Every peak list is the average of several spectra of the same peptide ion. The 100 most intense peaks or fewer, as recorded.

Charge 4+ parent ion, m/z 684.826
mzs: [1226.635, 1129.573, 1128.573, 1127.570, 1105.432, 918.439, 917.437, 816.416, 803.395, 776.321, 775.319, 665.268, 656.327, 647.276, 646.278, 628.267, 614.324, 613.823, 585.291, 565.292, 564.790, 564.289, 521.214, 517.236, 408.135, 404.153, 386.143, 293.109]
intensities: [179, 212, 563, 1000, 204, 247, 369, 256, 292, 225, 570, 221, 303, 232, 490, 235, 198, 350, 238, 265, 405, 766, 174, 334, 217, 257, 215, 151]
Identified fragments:
- y5, 585.291
- y6 +A, 656.327
- y7 +F, 803.395
- y8 +N, 917.437
- y10 +PI, 1127.570
- y10++, 564.289
- y11 +V, 1226.635
- y11++, 613.823
- y14++ +YEI, 816.416
- b4, 404.153
- b5 +L, 517.236
- b6 +E, 646.278
- b7 +E, 775.319
- b11, 1105.432
- b4-H2O, 386.143
- b6-H2O, 628.267
- YE internal, 293.109
- DYE internal, 408.135
- DYEI internal, 521.214
- y10++ M+1, 564.790
- y10++ M+2, 565.292
- y11++ M+1, 614.324
- b6 M+1, 647.276
- b7 M+1, 776.321
- y8 M+1, 918.439
- y10 M+1, 1128.573
- y10 M+2, 1129.573
Ranked matches:
#1 C(+57.02)ATALEEAGSDYEIVPINFATAEHK [high, 90%]
Mods: carbamidomethylation on C1 | Chemical formula: C119H182N30O42S | Explained intensity: 98% | Backbone bonds with an ion: 11 of 24 | Protein's organism: Zea mays | Residues whose order the peaks leave open: C1-A4, A8-D11, Y12-I14, P16-I17, T21-K25

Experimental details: Species sampled: Zea mays. The experiment used CID for fragmentation.